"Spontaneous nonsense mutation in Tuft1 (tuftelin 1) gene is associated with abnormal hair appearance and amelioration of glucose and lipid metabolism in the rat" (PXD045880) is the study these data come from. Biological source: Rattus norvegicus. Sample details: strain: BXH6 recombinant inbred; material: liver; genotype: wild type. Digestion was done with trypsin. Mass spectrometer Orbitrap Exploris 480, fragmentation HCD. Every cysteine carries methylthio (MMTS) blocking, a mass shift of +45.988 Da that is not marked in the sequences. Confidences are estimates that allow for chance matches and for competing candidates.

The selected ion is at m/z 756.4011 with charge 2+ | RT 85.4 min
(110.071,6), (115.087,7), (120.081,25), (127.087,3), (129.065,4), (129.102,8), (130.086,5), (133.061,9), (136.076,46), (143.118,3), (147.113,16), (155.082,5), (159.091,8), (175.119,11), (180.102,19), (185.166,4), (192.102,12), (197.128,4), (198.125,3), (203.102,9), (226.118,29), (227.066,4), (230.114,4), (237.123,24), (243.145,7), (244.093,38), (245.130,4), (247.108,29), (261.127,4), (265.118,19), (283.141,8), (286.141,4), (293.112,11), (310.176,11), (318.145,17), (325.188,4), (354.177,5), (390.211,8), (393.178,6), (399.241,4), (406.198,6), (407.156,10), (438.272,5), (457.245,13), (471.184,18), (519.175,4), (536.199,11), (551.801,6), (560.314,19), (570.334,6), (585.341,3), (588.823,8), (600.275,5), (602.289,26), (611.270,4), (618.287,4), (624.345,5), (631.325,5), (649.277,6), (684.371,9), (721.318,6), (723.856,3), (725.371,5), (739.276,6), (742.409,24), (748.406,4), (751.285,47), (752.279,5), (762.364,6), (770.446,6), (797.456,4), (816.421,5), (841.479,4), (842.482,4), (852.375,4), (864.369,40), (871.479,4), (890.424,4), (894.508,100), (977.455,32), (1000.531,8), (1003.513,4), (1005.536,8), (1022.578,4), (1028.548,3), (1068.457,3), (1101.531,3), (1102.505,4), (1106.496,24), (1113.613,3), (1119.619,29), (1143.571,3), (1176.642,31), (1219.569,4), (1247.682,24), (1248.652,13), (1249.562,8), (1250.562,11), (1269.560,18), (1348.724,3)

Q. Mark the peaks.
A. 120.081 immonium F; 127.087 GP-CO internal; 129.065 AG internal; 129.102 y1-H2O+; 130.086 y1-NH3+; 136.076 immonium Y; 147.113 y1+; 155.082 GP internal; 198.125 PQ-CO internal; 226.118 PQ internal; 230.114 TAG internal; 237.123 a2+; 247.108 b2-H2O+; 265.118 b2+; 283.141 GPQ internal; 310.176 y2+; 318.145 b3-H2O+; 325.188 PLN internal; 354.177 AGPQ internal; 393.178 b4+; 438.272 PLNI internal; 457.245 y3+; 551.801 y9-NH3++; 560.314 y9++; 570.334 y4+; 585.341 PLNIF internal; 588.823 y10++; 600.275 b6-H2O+; 618.287 b6+; 624.345 y11++; 684.371 y5+; 748.406 PLNIFY internal; 797.456 y6+; 894.508 y7+; 1005.536 y8-NH3+; 1119.619 y9+; 1176.642 y10+; 1247.682 y11+; 1348.724 y12+

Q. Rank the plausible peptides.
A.
#1 YTAGPQPLNIFYK (confidence 99%)
Looks chimeric with: DQYELLCPDNTR/2 at m/z 756.83, with 175.119 y1+; 244.093 b2+; 390.211 y3+; 407.156 b3+; 536.199 b4+; 602.289 y5+; 751.285 y6+; 762.364 b6+; 864.369 y7+; 977.455 y8+; 1106.496 y9+; 1269.560 y10+